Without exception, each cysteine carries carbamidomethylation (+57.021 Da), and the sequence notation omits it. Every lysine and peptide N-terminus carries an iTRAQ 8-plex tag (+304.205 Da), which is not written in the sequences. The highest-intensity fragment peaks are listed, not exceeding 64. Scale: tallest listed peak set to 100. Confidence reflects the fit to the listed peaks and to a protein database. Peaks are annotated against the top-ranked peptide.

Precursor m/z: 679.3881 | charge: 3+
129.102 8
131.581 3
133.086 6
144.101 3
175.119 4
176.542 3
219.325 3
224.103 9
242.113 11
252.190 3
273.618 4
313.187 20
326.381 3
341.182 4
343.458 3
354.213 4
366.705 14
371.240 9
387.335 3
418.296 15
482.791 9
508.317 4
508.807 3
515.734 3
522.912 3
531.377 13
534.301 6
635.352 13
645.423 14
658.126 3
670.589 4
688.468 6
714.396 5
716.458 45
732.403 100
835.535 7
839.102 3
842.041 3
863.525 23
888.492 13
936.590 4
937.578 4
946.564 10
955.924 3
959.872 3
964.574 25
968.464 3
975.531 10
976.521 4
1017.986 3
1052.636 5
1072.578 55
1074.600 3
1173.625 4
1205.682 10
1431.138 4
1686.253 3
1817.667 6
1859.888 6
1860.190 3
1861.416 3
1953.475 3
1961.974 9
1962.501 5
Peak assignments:
* 175.119 = y1+
* 371.240 = y3+
* 534.301 = y4+
* 635.352 = y5+
* 732.403 = y6+
* 366.705 = y6++
* 888.492 = y8+
* 975.531 = y9+
* 1072.578 = y10+
* 1173.625 = y11+
* 418.296 = b1+
* 531.377 = b2+
* 645.423 = b4+
* 716.458 = b5+
* 863.525 = b6+
* 964.574 = b7+
* 1205.682 = b10+
* 354.213 = y3-NH3+
* 714.396 = y6-H2O+
* 946.564 = b7-H2O+
* 688.468 = a5+
* 835.535 = a6+
* 936.590 = a7+
* 224.103 = internal-PSG-H2O
* 242.113 = internal-PSG
* 341.182 = internal-PSGV
* 937.578 = a7+ 13C
* 976.521 = y9+ 13C
Peptide: LLGGAFTPSGVPTYPVR [99%]
Modifications: only the fixed ones | Chemical formula: C88[13C]7H150N23[15N]O25 | Monoisotopic mass: 2035.1409 Da

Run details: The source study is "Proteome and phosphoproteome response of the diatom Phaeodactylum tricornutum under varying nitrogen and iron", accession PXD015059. Organism of origin: Phaeodactylum tricornutum. Trypsin digestion, iTRAQ 8-plex labelling, fractionation, IMAC phosphopeptide enrichment for phospho runs, LC-MS/MS on LTQ Orbitrap Velos or Velos Pro. Sample conditions: material: cells; fraction: fraction 4. Mass spectrometer used: LTQ Orbitrap Velos.